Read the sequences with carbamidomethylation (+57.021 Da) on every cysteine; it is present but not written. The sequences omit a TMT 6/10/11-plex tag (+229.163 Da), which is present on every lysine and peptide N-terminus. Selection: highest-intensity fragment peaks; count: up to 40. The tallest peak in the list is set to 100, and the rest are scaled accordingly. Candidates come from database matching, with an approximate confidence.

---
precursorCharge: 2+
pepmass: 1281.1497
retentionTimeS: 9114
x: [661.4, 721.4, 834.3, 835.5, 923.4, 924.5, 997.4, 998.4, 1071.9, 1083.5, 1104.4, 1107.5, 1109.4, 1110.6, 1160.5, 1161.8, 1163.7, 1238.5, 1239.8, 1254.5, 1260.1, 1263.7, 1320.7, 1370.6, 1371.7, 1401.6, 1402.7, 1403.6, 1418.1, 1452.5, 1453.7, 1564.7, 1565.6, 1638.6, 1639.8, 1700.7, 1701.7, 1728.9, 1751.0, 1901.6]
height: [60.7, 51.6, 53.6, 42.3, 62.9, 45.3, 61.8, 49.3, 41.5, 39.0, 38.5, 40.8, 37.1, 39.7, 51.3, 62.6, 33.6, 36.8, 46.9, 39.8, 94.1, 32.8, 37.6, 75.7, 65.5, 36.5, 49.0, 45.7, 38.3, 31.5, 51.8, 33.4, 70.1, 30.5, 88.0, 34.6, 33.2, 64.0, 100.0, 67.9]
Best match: ETFNLYYYEADFDLATK
Probability: 99%
Modified residues: only the fixed ones | Error: +2.7 ppm | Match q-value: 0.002 | Taxon: Mus musculus | Measured neutral mass: 2560.285 Da
Fragment annotation:
mz,ion
661.4,y4
923.4,y6
1109.4,y8
1238.5,y9
1401.6,y10
1564.7,y11
721.4,b4
834.3,b5
997.4,b6
1160.5,b7
1452.5,b9
1638.6,b11
924.5,y6 iso1
998.4,b6 iso1

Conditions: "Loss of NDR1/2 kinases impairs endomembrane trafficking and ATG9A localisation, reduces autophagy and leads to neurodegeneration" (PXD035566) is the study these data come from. Species: Mus musculus. The protein sample was treated with trypsin for digestion. The mass spectrometer used was Orbitrap Eclipse, with CID as the fragmentation method. Fragment tolerance: 0.5 m/z.